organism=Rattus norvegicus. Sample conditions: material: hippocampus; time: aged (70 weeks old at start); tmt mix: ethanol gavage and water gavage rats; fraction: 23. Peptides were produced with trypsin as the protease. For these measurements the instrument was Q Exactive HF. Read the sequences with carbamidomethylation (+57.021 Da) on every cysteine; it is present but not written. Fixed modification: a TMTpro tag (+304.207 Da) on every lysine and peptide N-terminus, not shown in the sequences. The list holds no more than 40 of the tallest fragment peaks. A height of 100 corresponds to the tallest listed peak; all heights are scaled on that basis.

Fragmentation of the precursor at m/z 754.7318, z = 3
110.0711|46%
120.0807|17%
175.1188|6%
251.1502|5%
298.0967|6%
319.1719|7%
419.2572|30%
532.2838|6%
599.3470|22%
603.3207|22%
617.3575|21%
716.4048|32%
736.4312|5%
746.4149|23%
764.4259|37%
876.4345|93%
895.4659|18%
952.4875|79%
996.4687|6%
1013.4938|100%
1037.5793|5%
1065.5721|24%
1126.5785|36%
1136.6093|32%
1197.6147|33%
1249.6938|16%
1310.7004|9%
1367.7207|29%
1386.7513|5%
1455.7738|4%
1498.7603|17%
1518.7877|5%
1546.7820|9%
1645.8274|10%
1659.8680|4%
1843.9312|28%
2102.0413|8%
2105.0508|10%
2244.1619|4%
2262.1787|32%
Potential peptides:
1) NPTFMGLALHCIANVGSR (99%)
Monoisotopic mass: 2261.1734 Da
Explained intensity: 97%
Cleavages seen: 14 of 17
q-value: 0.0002
Protein: AP-2 complex subunit alpha-2 (Ap2a2, P18484)
Residues: 124-141
Stretches of unproven order: P2-T3, N14-V15, G16-S17
Explained peaks: 1013.4938 (y9), 876.4345 (y8), 952.4875 (b6), 110.0711 (imm H), 764.4259 (b4), 1126.5785 (y10), 1197.6147 (y11), 716.4048 (y7), 1136.6093 (b8), 2262.1787 (parent), 419.2572 (b1), 1367.7207 (y13), 1843.9312 (y17), 1065.5721 (b7), 746.4149 (b4-18), 603.3207 (y6), 599.3470 (b3-18), 617.3575 (b3), 895.4659 (b5), 1498.7603 (y14), 120.0807 (imm F), 1249.6938 (b9), 1645.8274 (y15), 1546.7820 (b11), 1310.7004 (y12), 319.1719 (y3), 298.0967 (int HC), 175.1188 (y1), 996.4687 (y9-17), 532.2838 (y5), 1386.7513 (b10), 1037.5793 (a7), 1518.7877 (a11), 251.1502 (int LH), 736.4312 (a4), 1659.8680 (b12)